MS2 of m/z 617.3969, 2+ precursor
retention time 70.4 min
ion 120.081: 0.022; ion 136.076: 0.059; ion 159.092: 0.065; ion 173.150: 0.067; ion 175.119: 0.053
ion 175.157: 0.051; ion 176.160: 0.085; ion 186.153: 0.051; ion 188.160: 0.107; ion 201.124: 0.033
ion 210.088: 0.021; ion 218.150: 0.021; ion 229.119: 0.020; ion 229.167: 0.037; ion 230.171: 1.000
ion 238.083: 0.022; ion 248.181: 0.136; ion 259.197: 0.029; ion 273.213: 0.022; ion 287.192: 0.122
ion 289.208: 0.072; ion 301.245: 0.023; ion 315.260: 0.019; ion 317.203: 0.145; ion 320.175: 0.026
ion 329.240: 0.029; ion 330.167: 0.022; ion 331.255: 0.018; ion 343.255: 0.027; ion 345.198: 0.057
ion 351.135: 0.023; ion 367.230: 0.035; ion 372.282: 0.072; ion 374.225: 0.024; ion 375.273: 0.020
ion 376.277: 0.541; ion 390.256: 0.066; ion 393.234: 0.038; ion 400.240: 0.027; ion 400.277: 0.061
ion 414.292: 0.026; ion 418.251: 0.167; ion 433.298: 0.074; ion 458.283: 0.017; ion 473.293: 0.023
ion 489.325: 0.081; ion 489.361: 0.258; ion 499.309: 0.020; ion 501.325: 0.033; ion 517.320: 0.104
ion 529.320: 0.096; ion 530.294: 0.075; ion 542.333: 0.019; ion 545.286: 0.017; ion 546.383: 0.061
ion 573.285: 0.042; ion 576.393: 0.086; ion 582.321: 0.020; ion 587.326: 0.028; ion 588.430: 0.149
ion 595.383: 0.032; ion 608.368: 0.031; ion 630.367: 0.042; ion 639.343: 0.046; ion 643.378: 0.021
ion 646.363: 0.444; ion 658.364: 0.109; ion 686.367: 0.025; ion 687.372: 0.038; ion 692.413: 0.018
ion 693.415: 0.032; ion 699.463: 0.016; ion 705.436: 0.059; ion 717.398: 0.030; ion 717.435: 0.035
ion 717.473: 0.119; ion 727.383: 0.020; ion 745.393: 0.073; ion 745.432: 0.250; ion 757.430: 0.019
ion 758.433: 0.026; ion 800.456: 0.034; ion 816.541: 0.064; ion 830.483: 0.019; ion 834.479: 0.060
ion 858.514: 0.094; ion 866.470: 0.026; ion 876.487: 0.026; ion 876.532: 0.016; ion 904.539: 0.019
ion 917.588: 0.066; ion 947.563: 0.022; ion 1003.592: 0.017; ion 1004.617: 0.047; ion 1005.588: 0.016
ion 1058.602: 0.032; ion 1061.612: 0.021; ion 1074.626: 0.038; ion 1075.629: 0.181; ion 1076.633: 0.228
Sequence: [TMT6plex]-STVEVIK[TMT6plex]
Conf.: tentative
Could also be: [TMT6plex]-STVEVLK[TMT6plex] [tentative]
Neutral mass: 1232.779 Da
Fragment ions, assuming the first: 230.171 [whole tag], 376.277 [y_1], 646.363 [b_4], 489.361 [y_2], 745.432 [b_5], 418.251 [b_2], 588.430 [y_3], 317.203 [b_1], 717.473 [y_4], 517.320 [b_3], 858.514 [b_6], 489.325 [a_3], 289.208 [a_1], 390.256 [a_2], 917.588 [y_6], 816.541 [y_5], 717.435 [a_5], 400.240 [b_2-H2O], 330.167 [int. TVE], 499.309 [b_3-H2O], 699.463 [y_4-H2O]
Likely interfering peptide: [TMT6plex]-GIEESLK[TMT6plex] (2+), giving 400.277 [b_2], 529.320 [b_3], 576.393 [y_3], 658.364 [b_4], 705.436 [y_4], 745.393 [b_5], 834.479 [y_5], 947.563 [y_6]

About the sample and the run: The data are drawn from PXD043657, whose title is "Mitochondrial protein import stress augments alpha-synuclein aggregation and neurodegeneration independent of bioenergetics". Taxon: Mus musculus. Sample conditions: material: spinal cord, Triton X-100 insoluble fraction; extract: 0.5% Triton X-100 insoluble fraction. The peptides result from digestion with trypsin. Which instrument? Orbitrap Fusion Lumos.